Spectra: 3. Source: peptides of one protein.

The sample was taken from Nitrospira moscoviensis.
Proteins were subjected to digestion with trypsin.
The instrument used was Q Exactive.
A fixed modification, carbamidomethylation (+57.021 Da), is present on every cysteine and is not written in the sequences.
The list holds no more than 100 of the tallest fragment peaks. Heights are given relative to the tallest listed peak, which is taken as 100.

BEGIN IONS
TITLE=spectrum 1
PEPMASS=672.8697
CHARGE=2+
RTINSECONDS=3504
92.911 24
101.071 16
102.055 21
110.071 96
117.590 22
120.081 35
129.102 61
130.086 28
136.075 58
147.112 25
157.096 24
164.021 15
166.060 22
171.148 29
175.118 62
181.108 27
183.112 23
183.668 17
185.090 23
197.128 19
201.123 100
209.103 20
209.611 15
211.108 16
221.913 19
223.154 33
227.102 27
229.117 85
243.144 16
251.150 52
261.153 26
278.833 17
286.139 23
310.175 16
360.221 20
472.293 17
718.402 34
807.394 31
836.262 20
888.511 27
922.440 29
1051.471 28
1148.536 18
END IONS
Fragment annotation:
147.112: y1 +K
261.153: y2 +N
360.221: y3 +V
718.402: y7
888.511: y9 +GL
229.117: b2 +EV
129.102: y1-18
130.086: y1-17
243.144: y2-18
211.108: b2-18
310.175: b3-18
102.055: a1
201.123: a2
286.139: int(VEG)
First choice: EVVEGLASSIVNK (confidence 99%)

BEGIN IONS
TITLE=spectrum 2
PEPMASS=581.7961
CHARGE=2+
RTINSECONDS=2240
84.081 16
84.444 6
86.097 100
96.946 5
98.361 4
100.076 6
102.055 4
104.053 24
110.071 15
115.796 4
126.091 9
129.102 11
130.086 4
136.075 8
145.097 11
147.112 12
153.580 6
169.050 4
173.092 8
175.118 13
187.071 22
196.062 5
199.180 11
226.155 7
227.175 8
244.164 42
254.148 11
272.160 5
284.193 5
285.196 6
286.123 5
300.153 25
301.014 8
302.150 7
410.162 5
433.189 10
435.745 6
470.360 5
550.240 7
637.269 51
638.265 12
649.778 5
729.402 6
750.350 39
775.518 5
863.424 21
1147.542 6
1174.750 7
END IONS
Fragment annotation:
175.118: y1 +R
550.240: y4 +TCN
637.269: y5 +S
750.350: y6 +L
863.424: y7 +L
187.071: b2 +EG
300.153: b3 +I
102.055: a1
272.160: a3
199.180: int(IL-28)
227.175: int(IL)
284.193: int(GIL)
86.097: imm(L/I)
First choice: EGILLSTCNR (confidence 99%)

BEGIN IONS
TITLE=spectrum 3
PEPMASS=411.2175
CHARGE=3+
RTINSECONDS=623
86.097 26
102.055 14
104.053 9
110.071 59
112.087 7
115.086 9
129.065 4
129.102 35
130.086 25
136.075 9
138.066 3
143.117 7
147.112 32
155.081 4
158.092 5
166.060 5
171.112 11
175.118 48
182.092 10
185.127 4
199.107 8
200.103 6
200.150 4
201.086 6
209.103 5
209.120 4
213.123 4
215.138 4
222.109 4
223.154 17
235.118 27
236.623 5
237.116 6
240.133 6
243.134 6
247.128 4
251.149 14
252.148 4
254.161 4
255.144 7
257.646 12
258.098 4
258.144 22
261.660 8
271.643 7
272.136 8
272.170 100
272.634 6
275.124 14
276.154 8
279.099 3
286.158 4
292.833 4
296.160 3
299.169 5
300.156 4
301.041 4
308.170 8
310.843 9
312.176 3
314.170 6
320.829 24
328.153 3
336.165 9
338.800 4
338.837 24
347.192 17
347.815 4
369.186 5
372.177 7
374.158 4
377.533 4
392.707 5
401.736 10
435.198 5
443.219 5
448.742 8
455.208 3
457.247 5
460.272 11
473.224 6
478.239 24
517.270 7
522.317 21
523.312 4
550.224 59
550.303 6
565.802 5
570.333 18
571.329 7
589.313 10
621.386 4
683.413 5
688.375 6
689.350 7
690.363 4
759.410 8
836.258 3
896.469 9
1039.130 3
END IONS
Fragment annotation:
147.112: y1 +K
276.154: y2 +E
347.192: y3 +A
460.272: y4 +L
589.313: y5 +E
688.375: y6 +V
759.410: y7 +A
896.469: y8 +H
448.742: y8^2
517.270: y9^2 +H
565.802: y10^2 +P
377.533: y10^3
199.107: b2 +TP
336.165: b3 +H
473.224: b4 +H
237.116: b4^2
272.634: b5^2 +A
129.102: y1-18
130.086: y1-17
258.144: y2-18
286.158: y5-18^2
455.208: b4-18
171.112: a2
308.170: a3
296.160: int(ELA-18)
300.156: int(AVE)
314.170: int(ELA)
372.177: int(PHH)
86.097: imm(L/I)
102.055: imm(E)
110.071: imm(H)
First choice: TPHHAVELAEK (confidence 99%)

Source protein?
Glutamyl-tRNA reductase (hemA, A0A0K2GC53).

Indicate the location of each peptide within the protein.
EGILLSTCNR (43-52), TPHHAVELAEK (216-226), EVVEGLASSIVNK (377-389).

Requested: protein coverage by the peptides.
34 of its 460 residues (7%).